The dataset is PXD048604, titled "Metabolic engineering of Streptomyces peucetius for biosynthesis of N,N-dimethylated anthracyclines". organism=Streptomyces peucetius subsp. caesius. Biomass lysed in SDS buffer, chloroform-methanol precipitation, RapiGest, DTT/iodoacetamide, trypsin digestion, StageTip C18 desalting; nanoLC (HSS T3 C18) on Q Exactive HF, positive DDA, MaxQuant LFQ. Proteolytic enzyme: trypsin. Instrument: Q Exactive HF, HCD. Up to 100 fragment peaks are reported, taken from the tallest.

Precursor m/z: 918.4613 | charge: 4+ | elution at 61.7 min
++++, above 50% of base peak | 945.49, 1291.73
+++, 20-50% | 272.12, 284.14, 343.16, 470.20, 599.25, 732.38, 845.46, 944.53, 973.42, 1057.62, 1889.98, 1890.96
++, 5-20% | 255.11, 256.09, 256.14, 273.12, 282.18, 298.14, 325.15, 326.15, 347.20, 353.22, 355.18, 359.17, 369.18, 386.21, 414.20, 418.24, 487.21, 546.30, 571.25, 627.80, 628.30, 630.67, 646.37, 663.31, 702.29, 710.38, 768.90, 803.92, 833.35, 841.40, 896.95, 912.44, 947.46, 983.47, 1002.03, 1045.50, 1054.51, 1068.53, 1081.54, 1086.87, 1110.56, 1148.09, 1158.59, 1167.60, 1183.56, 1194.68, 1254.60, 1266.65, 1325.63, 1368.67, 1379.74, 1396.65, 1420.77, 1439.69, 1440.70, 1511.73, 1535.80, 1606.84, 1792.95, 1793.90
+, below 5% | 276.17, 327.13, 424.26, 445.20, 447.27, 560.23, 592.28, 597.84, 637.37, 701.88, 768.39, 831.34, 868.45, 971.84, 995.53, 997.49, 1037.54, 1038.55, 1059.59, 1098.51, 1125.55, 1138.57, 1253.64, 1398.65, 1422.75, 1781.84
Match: AAEAADC[Carbamidomethyl]AGRPLAAANSALPWADEPHLVLWQAATR [almost certain]
PTMs: carbamidomethylation on C7
Calculated mass: 3669.8110 Da
Intensity explained: 76%
Backbone bonds with an ion: 25 of 34
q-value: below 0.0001
Measured neutral mass: 3669.816 Da
Fragment annotation: 276.17 y2 +TR; 347.20 y3 +A; 418.24 y4 +A; 546.30 y5 +Q; 732.38 y6 +W; 845.46 y7 +L; 944.53 y8 +V; 1057.62 y9 +L; 1194.68 y10 +H; 597.84 y10^2; 1291.73 y11 +P; 646.37 y11^2; 1420.77 y12 +E; 1535.80 y13 +D; 768.39 y13^2; 1606.84 y14 +A; 803.92 y14^2; 1792.95 y15 +W; 896.95 y15^2; 1889.98 y16 +P; 945.49 y16^2; 630.67 y16^3; 1002.03 y17^2 +L; 1037.54 y18^2 +A; 272.12 b3 +AAE; 343.16 b4 +A; 414.20 b5 +A; 973.42 b10; 487.21 b10^2; 1183.56 b12 +PL; 592.28 b12^2; 1254.60 b13 +A; 627.80 b13^2; 1325.63 b14 +A; 663.31 b14^2; 1396.65 b15 +A; 1781.84 b19; 1068.53 b22^2 +PWA; 637.37 y11-18^2; 701.88 y12-18^2; 325.15 b4-18; 1368.67 a15; 255.11 ANS-18 internal; 256.14 PW-28 internal; 273.12 ANS internal; 282.18 PLA internal; 284.14 PW internal; 353.22 PLAA internal; 355.18 PWA internal; 424.26 PLAAA internal; 445.20 C[Carbamidomethyl]AGR internal; 447.27 PHLV internal; 470.20 PWAD internal; 599.25 PWADE internal; 628.30 b13^2 iso1; 768.90 y13^2 iso1